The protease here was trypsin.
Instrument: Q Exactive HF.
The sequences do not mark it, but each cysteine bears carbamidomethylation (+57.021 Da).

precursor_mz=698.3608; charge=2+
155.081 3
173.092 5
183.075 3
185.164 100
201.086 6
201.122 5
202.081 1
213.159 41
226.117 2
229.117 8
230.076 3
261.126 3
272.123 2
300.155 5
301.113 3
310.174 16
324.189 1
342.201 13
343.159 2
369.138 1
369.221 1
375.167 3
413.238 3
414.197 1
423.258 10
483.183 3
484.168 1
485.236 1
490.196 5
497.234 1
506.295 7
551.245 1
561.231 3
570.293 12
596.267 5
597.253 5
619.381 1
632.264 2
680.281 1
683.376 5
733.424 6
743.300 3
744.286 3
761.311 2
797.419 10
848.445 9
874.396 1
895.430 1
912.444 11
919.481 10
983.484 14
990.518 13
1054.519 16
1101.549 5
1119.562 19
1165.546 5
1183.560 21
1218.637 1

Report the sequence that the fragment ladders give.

For precursor m/z 698.3608 and charge 2+: neutral mass 1394.707 Da.

We read the y series from the C-terminus, starting from water plus a proton (19.018):
y2 310.174: +291.156 = a gap that could be K + Y
y3 423.258: +113.084 = L/I
y4 570.293: +147.035 = M(+15.99)
y5 683.376: +113.083 = L/I
y6 797.419: +114.043 = N
y7 912.444: +115.025 = D
y8 983.484: +71.040 = A
y9 1054.519: +71.035 = A
y10 1183.560: +129.041 = E
Remainder from the last y ion to MH+: 212.15 = a gap that could be L/I + V

Stepping through the b ions from the N-terminus, beginning from a proton (1.007):
b2 213.159: +212.152 = a gap that could be L/I + V
b3 342.201: +129.042 = E
b4 413.238: +71.037 = A

That gives (212.152 Da)EAADNLM[Oxidation]L(291.156 Da); these steps do not settle the rest. Leu and Ile weigh the same, so both are written L.

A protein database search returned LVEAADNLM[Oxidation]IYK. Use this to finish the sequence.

LV weighs 212.152, for the gap of 212.152.
YK weighs 291.158, for the gap of 291.156.
The peptide's calculated mass is 1394.712 Da.

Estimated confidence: confident, 99%
Peak labels:
310.17 → y2
423.26 → y3
570.29 → y4
683.38 → y5
797.42 → y6
912.44 → y7
983.48 → y8
1054.52 → y9
1183.56 → y10
213.16 → b2
342.20 → b3
413.24 → b4
506.30 → y4-CH4SO
619.38 → y5-CH4SO
733.42 → y6-CH4SO
848.45 → y7-CH4SO
919.48 → y8-CH4SO
990.52 → y9-CH4SO
1119.56 → y10-CH4SO
1165.55 → y10-H2O
1218.64 → y11-CH4SO
324.19 → b3-H2O
185.16 → a2
173.09 → int EA-CO
183.08 → int EA-H2O
201.09 → int EA
201.12 → int VE-CO
202.08 → int DN-CO
229.12 → int VE
230.08 → int DN
261.13 → int LM[Oxidation]
272.12 → int EAA
300.16 → int VEA
301.11 → int ADN
343.16 → int DNL
375.17 → int NLM[Oxidation]
414.20 → int ADNL
490.20 → int DNLM[Oxidation]